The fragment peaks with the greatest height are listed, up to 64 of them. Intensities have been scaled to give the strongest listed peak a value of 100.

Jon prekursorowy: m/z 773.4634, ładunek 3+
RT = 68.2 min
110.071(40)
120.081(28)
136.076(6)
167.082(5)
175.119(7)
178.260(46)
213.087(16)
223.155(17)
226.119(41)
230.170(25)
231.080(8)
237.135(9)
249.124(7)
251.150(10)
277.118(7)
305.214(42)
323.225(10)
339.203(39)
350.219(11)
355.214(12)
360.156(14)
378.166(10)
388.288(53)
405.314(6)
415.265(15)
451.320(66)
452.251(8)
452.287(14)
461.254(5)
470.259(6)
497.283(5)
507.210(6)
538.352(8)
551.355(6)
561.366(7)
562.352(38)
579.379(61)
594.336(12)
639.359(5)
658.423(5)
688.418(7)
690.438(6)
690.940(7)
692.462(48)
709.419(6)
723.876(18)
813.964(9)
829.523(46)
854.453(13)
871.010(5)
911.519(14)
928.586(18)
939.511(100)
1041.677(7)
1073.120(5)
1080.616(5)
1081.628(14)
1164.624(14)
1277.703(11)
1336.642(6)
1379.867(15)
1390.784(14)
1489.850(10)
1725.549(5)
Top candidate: [Acetyl]-STFEK[TMTpro]PQIIVHIQK[TMTpro]
Estimated confidence: 99%
Other possibilities: none found
Intensity explained: 75% | Precursor neutral mass: 2317.368 Da
Peak labels: 451.320 y1 | 579.379 y2 | 692.462 y3 | 829.523 y4 | 415.265 y4(2+) | 928.586 y5 | 1041.677 y6 | 1379.867 y9 | 690.438 y9(2+) | 378.166 b3 | 507.210 b4 | 939.511 b5 | 470.259 b5(2+) | 1164.624 b7 | 1277.703 b8 | 639.359 b8(2+) | 1390.784 b9 | 1489.850 b10 | 813.964 b11(2+) | 561.366 y2-H2O | 562.352 y2-NH3 | 213.087 b2-H2O | 360.156 b3-H2O | 461.254 b5-H2O(2+) | 911.519 a5 | 223.155 internal HI-CO | 226.119 internal PQ | 237.135 internal VH | 249.124 internal TF | 251.150 internal HI | 277.118 internal FE | 339.203 internal PQI | 350.219 internal IVH | 452.287 internal PQII | 551.355 internal PQIIV | 658.423 internal K[TMTpro]PQ | 688.418 internal PQIIVH | 709.419 internal FEK[TMTpro] | 110.071 immonium H | 120.081 immonium F | 305.214 intact tag | 690.940 y9(2+) iso1

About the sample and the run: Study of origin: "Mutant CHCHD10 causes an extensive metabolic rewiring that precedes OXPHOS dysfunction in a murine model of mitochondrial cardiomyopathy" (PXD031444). Sample origin: Mus musculus. Sample conditions: material: heart. The digest was prepared with trypsin. Mass spectrometer: Orbitrap Fusion Lumos. Fragmentation method: HCD.